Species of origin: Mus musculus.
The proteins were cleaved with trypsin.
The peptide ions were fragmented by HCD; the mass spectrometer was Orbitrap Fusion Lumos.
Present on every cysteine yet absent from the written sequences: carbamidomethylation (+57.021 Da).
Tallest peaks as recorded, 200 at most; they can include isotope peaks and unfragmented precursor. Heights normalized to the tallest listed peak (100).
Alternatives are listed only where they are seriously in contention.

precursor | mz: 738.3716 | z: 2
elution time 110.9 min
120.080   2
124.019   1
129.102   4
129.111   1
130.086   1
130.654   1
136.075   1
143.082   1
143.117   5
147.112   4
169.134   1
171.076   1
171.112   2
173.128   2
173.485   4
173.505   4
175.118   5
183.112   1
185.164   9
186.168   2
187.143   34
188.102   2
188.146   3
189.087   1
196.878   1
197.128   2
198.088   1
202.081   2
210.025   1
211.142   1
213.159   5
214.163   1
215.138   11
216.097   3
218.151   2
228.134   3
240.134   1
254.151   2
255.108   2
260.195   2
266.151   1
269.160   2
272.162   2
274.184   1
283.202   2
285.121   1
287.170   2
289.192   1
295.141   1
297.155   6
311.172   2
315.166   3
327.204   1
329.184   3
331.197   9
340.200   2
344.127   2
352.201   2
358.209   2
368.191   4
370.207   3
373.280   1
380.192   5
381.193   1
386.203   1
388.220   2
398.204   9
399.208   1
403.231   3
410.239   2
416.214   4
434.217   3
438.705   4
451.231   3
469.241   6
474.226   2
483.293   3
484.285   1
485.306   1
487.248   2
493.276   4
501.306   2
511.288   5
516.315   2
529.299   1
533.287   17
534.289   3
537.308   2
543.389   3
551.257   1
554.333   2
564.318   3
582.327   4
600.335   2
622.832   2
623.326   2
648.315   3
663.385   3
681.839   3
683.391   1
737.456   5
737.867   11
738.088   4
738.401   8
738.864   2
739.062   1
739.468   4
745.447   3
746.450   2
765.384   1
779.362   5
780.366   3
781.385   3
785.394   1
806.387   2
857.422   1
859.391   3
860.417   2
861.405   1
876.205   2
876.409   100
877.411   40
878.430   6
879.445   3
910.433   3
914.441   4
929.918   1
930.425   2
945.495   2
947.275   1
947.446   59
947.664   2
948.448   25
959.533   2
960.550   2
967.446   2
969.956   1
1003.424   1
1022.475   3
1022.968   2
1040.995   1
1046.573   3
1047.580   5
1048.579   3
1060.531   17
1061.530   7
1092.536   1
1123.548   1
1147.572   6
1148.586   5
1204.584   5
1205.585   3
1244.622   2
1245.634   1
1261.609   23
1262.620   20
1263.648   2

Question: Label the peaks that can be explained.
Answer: 175.118 [y1 +R]; 274.184 [y2 +V]; 434.217 [y3 +C]; 533.287 [y4 +V]; 648.315 [y5 +D]; 779.362 [y6 +M]; 876.409 [y7 +P]; 438.705 [y7 2+]; 947.446 [y8 +A]; 474.226 [y8 2+]; 1060.531 [y9 +I]; 1147.572 [y10 +S]; 1204.584 [y11 +G]; 1261.609 [y12 +G]; 215.138 [b2 +TL]; 272.162 [b3 +G]; 329.184 [b4 +G]; 416.214 [b5 +S]; 529.299 [b6 +I]; 600.335 [b7 +A]; 859.391 [y7-NH3]; 930.425 [y8-NH3]; 197.128 [b2-H2O]; 254.151 [b3-H2O]; 311.172 [b4-H2O]; 398.204 [b5-H2O]; 511.288 [b6-H2O]; 582.327 [b7-H2O]; 187.143 [a2]; 388.220 [a5]; 501.306 [a6]; 143.117 [int(LG-CO)]; 171.112 [int(LG)]; 202.081 [int(GGS)]; 228.134 [int(LGG)]; 315.166 [int(LGGS)]; 344.127 [int(PMD)]; 188.146 [a2 iso1]; 399.208 [b5-H2O iso1]; 534.289 [y4 iso1]; 780.366 [y6 iso1]; 877.411 [y7 iso1]; 948.448 [y8 iso1]; 1061.530 [y9 iso1]; 1205.585 [y11 iso1]; 1262.620 [y12 iso1]

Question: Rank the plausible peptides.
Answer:
1. TLGGSIAPMDVCVR: 0.99
Another precursor seems to contribute: IVNTSDVSDGILLK, 2+, precursor 737.41. Ions: 147.112 [y1]; 213.159 [b2]; 260.195 [y2]; 327.204 [b3]; 373.280 [y3]; 543.389 [y5]; 745.447 [y7]; 1046.573 [y10]